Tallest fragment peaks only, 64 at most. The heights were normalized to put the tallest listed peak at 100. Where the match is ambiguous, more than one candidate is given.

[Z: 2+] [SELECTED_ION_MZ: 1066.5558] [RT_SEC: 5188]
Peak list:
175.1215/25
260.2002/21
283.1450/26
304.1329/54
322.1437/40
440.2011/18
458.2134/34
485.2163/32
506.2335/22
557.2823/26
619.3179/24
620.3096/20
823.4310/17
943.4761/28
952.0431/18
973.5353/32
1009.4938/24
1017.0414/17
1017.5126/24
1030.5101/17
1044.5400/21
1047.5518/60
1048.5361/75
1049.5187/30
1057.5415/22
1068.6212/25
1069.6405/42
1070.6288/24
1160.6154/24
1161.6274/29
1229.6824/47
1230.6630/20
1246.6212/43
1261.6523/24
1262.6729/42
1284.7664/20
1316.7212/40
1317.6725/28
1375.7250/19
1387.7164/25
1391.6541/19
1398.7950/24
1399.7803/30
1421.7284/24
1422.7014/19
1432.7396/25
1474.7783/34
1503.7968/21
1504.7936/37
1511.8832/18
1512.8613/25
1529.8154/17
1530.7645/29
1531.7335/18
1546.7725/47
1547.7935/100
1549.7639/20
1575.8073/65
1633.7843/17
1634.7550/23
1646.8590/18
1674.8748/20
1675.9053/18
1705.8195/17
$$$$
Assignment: VPC(+57.02)TVTSASPLEEATLSELK
Match confidence: more likely than not
Observed mass: 2131.097 Da
Ions assigned:
  260.20 y2
  1229.68 y11
  1316.72 y12
  1387.72 y13
  1474.78 y14
  1575.81 y15
  1674.87 y16
  458.21 b4
  557.28 b5
  440.20 b4-H2O
  1057.54 p-H2O++

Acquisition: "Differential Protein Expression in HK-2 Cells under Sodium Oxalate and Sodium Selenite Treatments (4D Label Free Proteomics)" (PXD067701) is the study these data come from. Sample from Homo sapiens. Sample details: strain: HK-2; material: cells; treatment: sodium oxalate. The digest was prepared with trypsin. Peptides were fragmented with HCD and the spectra were recorded on Q Exactive.